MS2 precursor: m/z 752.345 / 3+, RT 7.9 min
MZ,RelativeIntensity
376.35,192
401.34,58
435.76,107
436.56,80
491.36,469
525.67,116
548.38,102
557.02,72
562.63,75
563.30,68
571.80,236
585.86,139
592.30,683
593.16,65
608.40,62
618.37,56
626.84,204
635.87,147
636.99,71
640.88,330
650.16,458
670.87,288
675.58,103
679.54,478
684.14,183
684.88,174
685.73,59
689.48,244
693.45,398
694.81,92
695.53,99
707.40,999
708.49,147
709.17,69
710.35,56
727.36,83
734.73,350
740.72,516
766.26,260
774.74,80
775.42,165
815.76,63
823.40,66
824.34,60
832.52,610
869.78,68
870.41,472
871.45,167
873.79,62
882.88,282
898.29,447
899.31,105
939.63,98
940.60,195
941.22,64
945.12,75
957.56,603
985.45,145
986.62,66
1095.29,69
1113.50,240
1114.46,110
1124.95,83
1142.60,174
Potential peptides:
#1 ATGHSGGGC(cam)ISQGQSYDTDK(tmt) [near certain]
Mods: carbamidomethylation on C9 and a TMT 6/10/11-plex tag on K20
Intensity explained: 68%
Cleavages seen: 12 of 19
Protein's organism: Mus musculus
Order not fixed by the main ion series: A1-H4, S5-G8, C9-I10
Matched peaks: 376.35 = y1 +K(tmt) | 491.36 = y2 +D | 592.30 = y3 +T | 707.40 = y4 +D | 870.41 = y5 +Y | 435.76 = y5^2+ | 957.56 = y6 +S | 1142.60 = y8 +GQ | 571.80 = y8^2+ | 635.87 = y9^2+ +Q | 679.54 = y10^2+ +S | 815.76 = y12^2+ +C(cam)I | 945.12 = y16^2+ | 898.29 = b10 | 985.45 = b11 +S | 1113.50 = b12 +Q | 585.86 = b13^2+ +G | 650.16 = b14^2+ +Q | 693.45 = b15^2+ +S | 832.52 = b17^2+ +YD | 882.88 = b18^2+ +T | 940.60 = b19^2+ +D | 548.38 = b12-18^2+ | 640.88 = b14-18^2+ | 823.40 = b17-18^2+ | 593.16 = y3 13C | 708.49 = y4 13C | 871.45 = y5 13C | 899.31 = b10 13C | 986.62 = b11 13C | 1114.46 = b12 13C

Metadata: Organisms in this study: Homo sapiens and Mus musculus. Experimental condition: material: sorted blood reticulocytes; method: TMT multiplexed, SPS-MS3 with FAIMS; fraction: BPRP fraction 04. Enzymatic digestion was performed using trypsin. Fragmentation used: CID. Fragment m/z values are accurate only to about 0.5.